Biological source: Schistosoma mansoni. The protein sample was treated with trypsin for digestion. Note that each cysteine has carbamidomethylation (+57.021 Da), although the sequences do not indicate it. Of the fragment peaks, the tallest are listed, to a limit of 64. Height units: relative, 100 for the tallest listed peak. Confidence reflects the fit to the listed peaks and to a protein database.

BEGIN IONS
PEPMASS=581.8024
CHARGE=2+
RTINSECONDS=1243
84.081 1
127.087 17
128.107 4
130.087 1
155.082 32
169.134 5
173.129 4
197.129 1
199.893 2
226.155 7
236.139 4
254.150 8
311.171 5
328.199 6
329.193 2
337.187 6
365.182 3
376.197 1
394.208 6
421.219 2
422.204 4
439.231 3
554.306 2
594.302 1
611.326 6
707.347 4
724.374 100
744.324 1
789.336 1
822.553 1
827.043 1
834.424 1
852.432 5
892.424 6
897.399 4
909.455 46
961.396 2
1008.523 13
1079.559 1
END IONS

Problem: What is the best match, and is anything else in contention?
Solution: GPVGQP(+15.99)GPQGPR (90%)

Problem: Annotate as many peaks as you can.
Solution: 127.087: a(2), 155.082: b(2), 169.134: int PV-CO, 197.129: int PV, 226.155: a(3), 236.139: b(3)-H2O, 254.150: b(3), 311.171: b(4), 329.193: y(3), 421.219: b(5)-H2O, 422.204: b(5)-NH3, 439.231: b(5), 554.306: y(5), 594.302: y(6)-NH3, 611.326: y(6), 707.347: y(7)-NH3, 724.374: y(7), 852.432: y(8), 892.424: y(9)-NH3, 909.455: y(9), 1008.523: y(10)

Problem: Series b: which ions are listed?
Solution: b2, b3, b4 and b5.

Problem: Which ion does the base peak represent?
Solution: mz=724.374; ion=y(7); description=the last 7 residues (PGPQGPR), charge 1+

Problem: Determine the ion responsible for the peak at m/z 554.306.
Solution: The peak at m/z 554.306 belongs to y(5), i.e. the last 5 residues (PQGPR), charge 1+.